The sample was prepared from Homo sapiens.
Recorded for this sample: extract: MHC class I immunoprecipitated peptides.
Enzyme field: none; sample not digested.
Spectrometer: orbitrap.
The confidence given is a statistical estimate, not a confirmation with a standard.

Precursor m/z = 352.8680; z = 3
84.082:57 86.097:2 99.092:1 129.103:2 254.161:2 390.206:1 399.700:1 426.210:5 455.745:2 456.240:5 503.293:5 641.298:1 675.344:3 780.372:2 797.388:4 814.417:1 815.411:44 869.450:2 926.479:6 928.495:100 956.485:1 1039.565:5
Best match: KPRGDSQRL (0.90)
PTMs: none
Calculated monoisotopic mass: 1055.5836 Da
Share of listed intensity explained: 72%
Cleavages seen: 3 of 8
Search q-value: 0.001
Source protein: Colorectal mutant cancer protein (MCC, P23508)
Position in protein: 603-611
Organism: Homo sapiens
Ion assignments: immonium K-NH3 at 84.082 | immonium L/I at 86.097 | internal PR at 254.161 | internal PRGD at 426.210 | y8-H2O++ at 455.745 | y8-NH3++ at 456.240 | y4 at 503.293 | internal PRGDSQ at 641.298 | y6 at 675.344 | y7-NH3 at 814.417 | y8 at 928.495